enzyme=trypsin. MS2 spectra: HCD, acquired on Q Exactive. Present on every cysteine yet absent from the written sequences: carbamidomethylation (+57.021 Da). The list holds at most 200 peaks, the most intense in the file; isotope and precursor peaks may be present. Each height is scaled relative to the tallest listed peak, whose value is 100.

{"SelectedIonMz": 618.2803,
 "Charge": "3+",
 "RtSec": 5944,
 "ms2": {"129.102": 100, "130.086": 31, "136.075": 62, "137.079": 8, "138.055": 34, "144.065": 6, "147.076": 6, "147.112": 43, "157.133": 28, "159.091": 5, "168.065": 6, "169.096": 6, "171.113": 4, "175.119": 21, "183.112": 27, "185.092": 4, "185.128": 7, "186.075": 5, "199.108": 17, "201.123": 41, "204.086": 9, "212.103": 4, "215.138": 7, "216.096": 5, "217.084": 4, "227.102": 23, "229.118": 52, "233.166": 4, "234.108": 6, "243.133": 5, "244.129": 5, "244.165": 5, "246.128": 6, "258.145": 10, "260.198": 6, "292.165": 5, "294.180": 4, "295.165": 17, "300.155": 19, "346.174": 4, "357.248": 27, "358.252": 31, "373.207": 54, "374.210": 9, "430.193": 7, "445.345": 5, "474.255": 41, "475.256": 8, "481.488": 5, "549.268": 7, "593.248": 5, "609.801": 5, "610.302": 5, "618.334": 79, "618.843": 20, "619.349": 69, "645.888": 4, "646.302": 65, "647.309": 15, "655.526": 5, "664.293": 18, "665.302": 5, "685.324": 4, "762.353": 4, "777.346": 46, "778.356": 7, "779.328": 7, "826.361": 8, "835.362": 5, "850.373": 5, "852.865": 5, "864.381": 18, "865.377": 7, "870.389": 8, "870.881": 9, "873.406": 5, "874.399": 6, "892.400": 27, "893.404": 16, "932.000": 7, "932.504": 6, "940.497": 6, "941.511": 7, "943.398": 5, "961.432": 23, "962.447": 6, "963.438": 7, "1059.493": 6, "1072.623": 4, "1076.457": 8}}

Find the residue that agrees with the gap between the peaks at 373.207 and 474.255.
The spacing of 101.048 matches threonine (T), whose residue mass is 101.048.

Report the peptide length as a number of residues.
17 residues in total.

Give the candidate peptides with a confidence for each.
LDAYKADDPSMGDTPEK (firm)

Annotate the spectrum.
129.102 [y1-18], 646.302 [y6], 136.075 [imm Y], 373.207 [y3], 229.118 [b2], 777.346 [y7], 147.112 [y1], 474.255 [y4], 201.123 [a2], 130.086 [y1-17], 892.400 [b8], 961.432 [y9], 227.102 [int PE], 300.155 [b3], 864.381 [y8], 199.108 [int TP], 893.404 [b8+i], 647.309 [y6+i], 258.145 [y2-18], 374.210 [y3+i], 475.256 [y4+i], 137.079 [imm Y+i], 1076.457 [y10], 430.193 [int KADD], 874.399 [b8-18], 292.165 [int YK], 185.092 [int PS], 171.113 [int TP-28], 217.084 [int DT]

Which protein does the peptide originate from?
Syntaxin-binding protein 1 (TRIADDRAFT_20443, B3RPC7, Trichoplax adhaerens), residues 199 to 215.

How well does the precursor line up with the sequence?
We calculate m/z 618.2805, so the error is -0.3 ppm.

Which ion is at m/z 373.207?
For m/z 373.207, the assignment is y3: the last 3 residues (PEK), charge 1+.

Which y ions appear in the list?
y1, y3, y4, y6, y7, y8, y9 and y10.